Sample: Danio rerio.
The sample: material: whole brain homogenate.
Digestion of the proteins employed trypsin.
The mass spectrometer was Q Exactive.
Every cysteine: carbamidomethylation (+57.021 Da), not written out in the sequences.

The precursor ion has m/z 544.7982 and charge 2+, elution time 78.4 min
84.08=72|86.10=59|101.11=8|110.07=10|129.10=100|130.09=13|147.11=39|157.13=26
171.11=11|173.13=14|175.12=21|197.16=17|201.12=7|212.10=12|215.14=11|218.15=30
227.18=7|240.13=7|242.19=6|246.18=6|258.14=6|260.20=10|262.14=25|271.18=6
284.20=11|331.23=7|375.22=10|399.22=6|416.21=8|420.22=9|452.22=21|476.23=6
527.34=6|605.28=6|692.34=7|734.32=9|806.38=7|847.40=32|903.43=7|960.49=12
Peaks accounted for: y(1)+ = 147.11, y(2)+ = 218.15, y(4)+ = 476.23, y(5)+ = 605.28, y(6)+ = 734.32, y(7)+ = 847.40, y(8)+ = 960.49, b(2)+ = 242.19, y(1)-H2O+ = 129.10, y(1)-NH3+ = 130.09, y(2)-NH3+ = 201.12, a(1)+ = 101.11, immonium K-NH3 = 84.08, immonium L/I = 86.10
Candidate: KILEEEEAK [99%]
Modifications: none
Monoisotopic mass: 1087.5761 Da
Explained intensity: 58%
Bonds covered: 7 of 8
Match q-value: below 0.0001
Source protein: Drebrin (dbn1, A0A8M3ALR8)
Protein's organism: Danio rerio
Neutral mass: 1087.582 Da